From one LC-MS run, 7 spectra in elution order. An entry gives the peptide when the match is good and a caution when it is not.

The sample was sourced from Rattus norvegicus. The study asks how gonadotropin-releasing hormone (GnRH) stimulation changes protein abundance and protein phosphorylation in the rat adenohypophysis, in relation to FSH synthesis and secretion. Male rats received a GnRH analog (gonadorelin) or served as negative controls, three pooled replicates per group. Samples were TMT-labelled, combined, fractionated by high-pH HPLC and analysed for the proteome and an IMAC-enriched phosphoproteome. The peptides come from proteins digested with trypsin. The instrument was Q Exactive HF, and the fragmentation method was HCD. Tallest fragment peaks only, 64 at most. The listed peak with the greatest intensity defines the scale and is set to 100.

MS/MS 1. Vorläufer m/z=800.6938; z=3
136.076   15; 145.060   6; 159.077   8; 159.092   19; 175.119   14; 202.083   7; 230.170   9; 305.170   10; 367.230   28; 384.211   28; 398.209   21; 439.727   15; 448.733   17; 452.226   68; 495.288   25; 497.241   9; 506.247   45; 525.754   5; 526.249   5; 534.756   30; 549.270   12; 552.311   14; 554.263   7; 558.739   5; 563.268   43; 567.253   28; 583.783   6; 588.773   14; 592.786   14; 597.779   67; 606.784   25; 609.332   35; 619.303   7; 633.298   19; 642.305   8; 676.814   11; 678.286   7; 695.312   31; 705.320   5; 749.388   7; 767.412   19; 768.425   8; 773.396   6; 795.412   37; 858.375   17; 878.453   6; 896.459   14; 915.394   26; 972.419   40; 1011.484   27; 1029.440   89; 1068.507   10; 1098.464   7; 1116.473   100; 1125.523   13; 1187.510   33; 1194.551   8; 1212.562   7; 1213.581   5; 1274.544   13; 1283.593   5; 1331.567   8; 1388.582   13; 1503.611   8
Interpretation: (+229.16)-HQGGWTDGGSASGGGYQDGGYR via the M+1 peak, high, 99%
Peak labels: y11+ at 1116.473 | y10+ at 1029.440 | y4+ at 452.226 | b10-H2O++ at 597.779 | b7++ at 506.247 | b9++ at 563.268 | y9+ at 972.419 | b5+ at 795.412 | b4+ at 609.332 | y12+ at 1187.510 | y6+ at 695.312 | b8++ at 534.756 | b1+ at 367.230 | y5+ at 567.253 | b7+ at 1011.484 | y8+ at 915.394 | b10++ at 606.784 | b2+ at 495.288 | b5++ at 398.209 | immonium W at 159.092 | a5+ at 767.412 | b11-H2O++ at 633.298 | b6++ at 448.733 | y7+ at 858.375 | immonium Y at 136.076 | b6-H2O++ at 439.727 | b3+ at 552.311 | b6+ at 896.459 | y1+ at 175.119 | y15+ at 1388.582 | y13+ at 1274.544 | b9+ at 1125.523 | b12-H2O++ at 676.814 | b4++ at 305.170 | b8+ at 1068.507 | b7-H2O++ at 497.241 | cleaved tag at 230.170 | b11++ at 642.305 | y16+ at 1503.611 | int SA at 159.077 | y14+ at 1331.567 | b10-H2O+ at 1194.551 | b10+ at 1212.562 | y11-H2O+ at 1098.464 | y6-NH3+ at 678.286 | int GGS at 202.083 | b9-H2O++ at 554.263 | int GS at 145.060 | b6-H2O+ at 878.453 | b8-H2O++ at 525.754 | b13-H2O++ at 705.320 | b11+ at 1283.593 | y11++ at 558.739 | b8-NH3++ at 526.249

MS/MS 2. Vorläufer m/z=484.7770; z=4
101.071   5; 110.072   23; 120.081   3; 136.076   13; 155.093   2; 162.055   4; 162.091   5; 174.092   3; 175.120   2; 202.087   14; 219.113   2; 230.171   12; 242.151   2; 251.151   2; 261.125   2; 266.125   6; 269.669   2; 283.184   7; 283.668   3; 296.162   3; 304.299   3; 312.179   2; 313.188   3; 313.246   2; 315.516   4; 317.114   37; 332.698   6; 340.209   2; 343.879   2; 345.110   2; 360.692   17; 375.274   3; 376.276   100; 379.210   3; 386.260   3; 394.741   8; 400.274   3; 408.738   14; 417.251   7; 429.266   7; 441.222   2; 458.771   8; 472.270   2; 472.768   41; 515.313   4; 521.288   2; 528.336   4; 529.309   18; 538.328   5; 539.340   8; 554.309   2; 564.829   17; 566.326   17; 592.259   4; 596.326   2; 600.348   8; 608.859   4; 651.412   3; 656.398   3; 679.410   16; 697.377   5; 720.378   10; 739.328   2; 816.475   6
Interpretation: (+229.16)-AQHLHQLAADT(-18.01)YK(+229.16), low, 60%; alternatively (+229.16)-AQHLHQLAAD(-18.01)TYK(+229.16), very low, 30%
Peak labels (top candidate): y1+ at 376.276 | b6++ at 472.768 | immonium H at 110.072 | b7++ at 529.309 | y4-NH3++ at 360.692 | b8++ at 564.829 | b3+ at 566.326 | b4+ at 679.410 | b5++ at 408.738 | immonium Y at 136.076 | cleaved tag at 230.171 | y4-NH3+ at 720.378 | y2+ at 539.340 | b9++ at 600.348 | b2+ at 429.266 | b5+ at 816.475 | int QH at 266.125 | immonium Q at 101.071 | a3+ at 538.328 | b6+++ at 315.516 | int QHL at 379.210 | b3++ at 283.668 | a4+ at 651.412 | int QLA at 313.188 | int QL at 242.151 | int HL at 251.151 | b4++ at 340.209

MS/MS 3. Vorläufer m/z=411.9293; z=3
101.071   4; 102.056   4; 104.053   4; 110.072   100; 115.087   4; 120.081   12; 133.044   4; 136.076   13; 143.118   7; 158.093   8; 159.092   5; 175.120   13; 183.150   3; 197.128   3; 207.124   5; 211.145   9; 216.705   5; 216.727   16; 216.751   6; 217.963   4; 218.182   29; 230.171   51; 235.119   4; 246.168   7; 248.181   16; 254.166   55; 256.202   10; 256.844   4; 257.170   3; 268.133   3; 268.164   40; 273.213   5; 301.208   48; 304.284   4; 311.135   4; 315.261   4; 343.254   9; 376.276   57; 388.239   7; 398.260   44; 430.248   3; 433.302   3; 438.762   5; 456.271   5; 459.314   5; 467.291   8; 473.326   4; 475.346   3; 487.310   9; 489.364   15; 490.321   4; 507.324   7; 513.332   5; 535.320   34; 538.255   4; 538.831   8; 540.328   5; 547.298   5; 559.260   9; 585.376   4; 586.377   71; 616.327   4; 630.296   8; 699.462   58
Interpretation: (+229.16)-APHLD(-18.01)LK(+229.16), fairly high, 90%
Peak labels: immonium H at 110.072 | y3+ at 586.377 | y4+ at 699.462 | y1+ at 376.276 | cleaved tag at 230.171 | b1+ at 301.208 | b2+ at 398.260 | b3++ at 268.164 | b3+ at 535.320 | y2+ at 489.364 | y6++ at 467.291 | a3+ at 507.324 | int PH-CO at 207.124 | a1+ at 273.213 | int PH at 235.119

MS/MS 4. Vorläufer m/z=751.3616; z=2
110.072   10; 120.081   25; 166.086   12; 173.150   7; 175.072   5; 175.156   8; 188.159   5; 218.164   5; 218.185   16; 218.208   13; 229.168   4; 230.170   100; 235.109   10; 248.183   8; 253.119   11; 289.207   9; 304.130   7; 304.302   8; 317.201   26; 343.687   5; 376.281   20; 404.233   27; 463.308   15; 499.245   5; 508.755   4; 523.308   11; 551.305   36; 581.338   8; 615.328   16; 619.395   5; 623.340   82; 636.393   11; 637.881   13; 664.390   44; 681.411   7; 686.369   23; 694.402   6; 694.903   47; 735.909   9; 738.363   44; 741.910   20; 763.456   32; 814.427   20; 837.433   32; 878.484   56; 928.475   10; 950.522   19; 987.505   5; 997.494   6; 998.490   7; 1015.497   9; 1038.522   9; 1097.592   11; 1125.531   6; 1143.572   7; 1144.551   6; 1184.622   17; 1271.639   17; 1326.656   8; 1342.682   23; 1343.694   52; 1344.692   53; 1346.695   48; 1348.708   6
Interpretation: (+229.16)-EQQAQNSFSSF, fairly high, 90%
Peak labels: cleaved tag at 230.170 | immonium F at 120.081 | b4+ at 686.369 | b5+ at 814.427 | b3+ at 615.328 | y1+ at 166.086 | y2+ at 253.119 | b6+ at 928.475 | y2-H2O+ at 235.109 | b7+ at 1015.497 | b7-NH3+ at 998.490 | b8-H2O+ at 1144.551 | b7-H2O+ at 997.494 | a7+ at 987.505

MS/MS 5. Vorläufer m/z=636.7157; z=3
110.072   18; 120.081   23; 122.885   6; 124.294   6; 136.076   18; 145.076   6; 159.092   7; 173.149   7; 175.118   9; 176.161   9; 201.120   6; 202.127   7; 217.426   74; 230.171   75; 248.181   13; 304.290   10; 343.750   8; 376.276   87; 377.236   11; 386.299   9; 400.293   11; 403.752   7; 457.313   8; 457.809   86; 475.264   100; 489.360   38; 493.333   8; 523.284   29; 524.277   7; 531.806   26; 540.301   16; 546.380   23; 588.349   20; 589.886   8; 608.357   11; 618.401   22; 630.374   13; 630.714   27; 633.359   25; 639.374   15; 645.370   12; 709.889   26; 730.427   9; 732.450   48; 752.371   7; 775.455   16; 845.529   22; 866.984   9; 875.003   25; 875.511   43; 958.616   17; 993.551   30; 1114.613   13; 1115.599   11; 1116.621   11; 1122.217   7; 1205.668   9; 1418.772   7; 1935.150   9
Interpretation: (+229.16)-K(+229.16)C(+57.02)SDILNEIK(+229.16) via the M+1 peak, high, 99%
Peak labels: b4++ at 475.264 | y1+ at 376.276 | cleaved tag at 230.171 | y4+ at 732.450 | y2+ at 489.360 | precursor-H2O+++ M+1 at 630.714 | b8++ at 709.889 | b5++ at 531.806 | y3+ at 618.401 | y5+ at 845.529 | b6++ at 588.349 | y6+ at 958.616 | precursor-H2O+++ at 630.374 | b7++ at 645.370 | b2-NH3+ at 730.427 | b8+ at 1418.772

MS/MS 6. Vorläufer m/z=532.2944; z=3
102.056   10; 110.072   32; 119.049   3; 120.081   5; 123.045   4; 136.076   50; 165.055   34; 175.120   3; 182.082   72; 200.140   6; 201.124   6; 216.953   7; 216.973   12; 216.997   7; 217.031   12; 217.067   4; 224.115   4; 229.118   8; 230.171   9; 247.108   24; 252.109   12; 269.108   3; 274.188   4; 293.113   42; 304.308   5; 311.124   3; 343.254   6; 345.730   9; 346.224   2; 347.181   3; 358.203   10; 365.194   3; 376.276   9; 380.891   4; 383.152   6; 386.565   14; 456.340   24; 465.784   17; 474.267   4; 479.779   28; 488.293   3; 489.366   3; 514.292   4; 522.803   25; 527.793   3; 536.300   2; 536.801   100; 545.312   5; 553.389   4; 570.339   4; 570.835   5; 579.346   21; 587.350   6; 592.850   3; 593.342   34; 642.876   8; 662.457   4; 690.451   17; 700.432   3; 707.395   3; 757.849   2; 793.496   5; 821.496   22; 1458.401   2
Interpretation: (+229.16)-LLPHMHNIVEY, high, 99%
Peak labels: b7++ at 536.801 | y1+ at 182.082 | immonium Y at 136.076 | y2-H2O+ at 293.113 | b8++ at 593.342 | immonium H at 110.072 | b6++ at 479.779 | b2+ at 456.340 | b5+ at 821.496 | b4+ at 690.451 | int HN at 252.109 | immonium E at 102.056 | b4++ at 345.730 | cleaved tag at 230.171 | b9++ at 642.876 | int VE at 229.118 | int MHN at 383.152 | b1+ at 343.254 | int VE-CO at 201.124 | a5+ at 793.496 | b3+ at 553.389 | a4+ at 662.457 | int HN-CO at 224.115 | b10++ at 707.395 | b7-H2O++ at 527.793 | y2+ at 311.124 | int HNI at 365.194 | int HM at 269.108

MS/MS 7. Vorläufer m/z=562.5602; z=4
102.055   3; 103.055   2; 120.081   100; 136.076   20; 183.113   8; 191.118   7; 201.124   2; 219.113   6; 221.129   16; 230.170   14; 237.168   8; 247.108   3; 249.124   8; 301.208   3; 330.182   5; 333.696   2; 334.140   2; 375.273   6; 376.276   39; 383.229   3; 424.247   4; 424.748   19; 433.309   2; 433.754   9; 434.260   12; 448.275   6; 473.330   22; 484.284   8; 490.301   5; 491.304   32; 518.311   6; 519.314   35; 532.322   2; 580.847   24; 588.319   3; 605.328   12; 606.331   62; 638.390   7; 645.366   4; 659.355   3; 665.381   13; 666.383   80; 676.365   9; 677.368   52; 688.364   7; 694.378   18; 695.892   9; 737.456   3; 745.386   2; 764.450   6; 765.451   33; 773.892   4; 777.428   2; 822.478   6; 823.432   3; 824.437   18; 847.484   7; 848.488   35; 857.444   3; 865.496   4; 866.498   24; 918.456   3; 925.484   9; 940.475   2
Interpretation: not identified